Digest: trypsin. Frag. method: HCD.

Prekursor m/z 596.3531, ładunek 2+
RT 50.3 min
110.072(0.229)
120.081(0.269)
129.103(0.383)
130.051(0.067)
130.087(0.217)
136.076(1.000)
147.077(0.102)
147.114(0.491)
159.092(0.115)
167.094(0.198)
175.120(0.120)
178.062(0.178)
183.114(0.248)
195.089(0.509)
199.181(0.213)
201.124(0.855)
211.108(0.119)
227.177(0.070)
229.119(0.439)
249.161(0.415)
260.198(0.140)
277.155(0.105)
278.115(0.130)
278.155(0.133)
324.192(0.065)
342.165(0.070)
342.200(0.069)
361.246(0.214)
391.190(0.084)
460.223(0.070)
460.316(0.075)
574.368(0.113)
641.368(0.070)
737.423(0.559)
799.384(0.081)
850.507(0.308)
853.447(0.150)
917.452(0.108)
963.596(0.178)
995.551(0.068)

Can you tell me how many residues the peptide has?
The peptide has 10 residues.

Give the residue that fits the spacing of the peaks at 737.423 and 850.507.
Subtraction gives 113.084, which matches the residue mass of leucine or isoleucine (L/I) (113.084).

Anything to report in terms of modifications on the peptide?
No, none.

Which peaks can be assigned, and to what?
147.11 is y1 | 260.20 is y2 | 361.25 is y3 | 460.32 is y4 | 737.42 is y6 | 850.51 is y7 | 963.60 is y8 | 229.12 is b2 | 342.20 is b3 | 129.10 is y1-H2O | 130.09 is y1-NH3 | 211.11 is b2-H2O | 324.19 is b3-H2O | 201.12 is a2 | 199.18 is int II-CO | 227.18 is int II | 249.16 is int IY-CO | 277.16 is int IY | 278.12 is int YN | 136.08 is Imm-Y

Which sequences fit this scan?
1) EVIIYNVTLK - 0.99

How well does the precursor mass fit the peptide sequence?
That is an error of +0.5 ppm, since the calculated m/z is 596.3528.

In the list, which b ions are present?
b2 and b3.